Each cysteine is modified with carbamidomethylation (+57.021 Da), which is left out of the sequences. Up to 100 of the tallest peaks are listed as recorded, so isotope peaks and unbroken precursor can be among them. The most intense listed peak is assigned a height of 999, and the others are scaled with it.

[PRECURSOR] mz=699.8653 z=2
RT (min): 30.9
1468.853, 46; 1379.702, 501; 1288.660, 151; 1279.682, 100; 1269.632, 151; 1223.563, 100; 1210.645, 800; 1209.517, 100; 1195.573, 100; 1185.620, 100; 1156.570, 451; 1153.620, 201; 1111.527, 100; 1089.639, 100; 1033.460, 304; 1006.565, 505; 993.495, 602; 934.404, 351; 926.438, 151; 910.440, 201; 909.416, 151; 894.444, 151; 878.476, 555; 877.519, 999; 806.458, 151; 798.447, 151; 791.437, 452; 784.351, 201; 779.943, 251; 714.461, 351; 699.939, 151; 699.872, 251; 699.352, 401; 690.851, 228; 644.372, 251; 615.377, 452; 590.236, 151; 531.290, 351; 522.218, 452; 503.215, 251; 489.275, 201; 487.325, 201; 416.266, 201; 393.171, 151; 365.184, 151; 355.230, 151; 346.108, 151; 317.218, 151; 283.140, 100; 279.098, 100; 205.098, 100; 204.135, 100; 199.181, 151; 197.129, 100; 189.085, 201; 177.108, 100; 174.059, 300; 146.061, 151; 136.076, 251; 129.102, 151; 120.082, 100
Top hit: TSGFEYVQGLLGK
Confidence: very high
PTMs: none
Elemental formula: C64H99N15O20
Monoisotopic mass: 1397.7191 Da
Precursor error: -2.2 ppm
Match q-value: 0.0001
Observed mass: 1397.716 Da
Order taken from the database: T1-S2, G9-L10, G12-K13
What each peak is:
y8: 877.519
y11: 1210.645
y9: 1006.565
b5: 522.218
y6: 615.377
y7: 714.461
immonium Y: 136.076
p-H2O²⁺: 690.851
b2: 189.085
y5: 487.325
b7: 784.351
y10: 1153.620
y1-H2O: 129.102
y3: 317.218
a4: 365.184
b4: 393.171
immonium F: 120.082
y2: 204.135
y12-H2O: 1279.682

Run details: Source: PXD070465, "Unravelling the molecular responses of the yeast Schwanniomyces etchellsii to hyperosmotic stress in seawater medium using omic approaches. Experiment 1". Sample details: organism: Schwanniomyces etchellsii; strain: CECT 11406; material: yeast cells. Cleaved with trypsin. Instrument of acquisition: TripleTOF 6600+.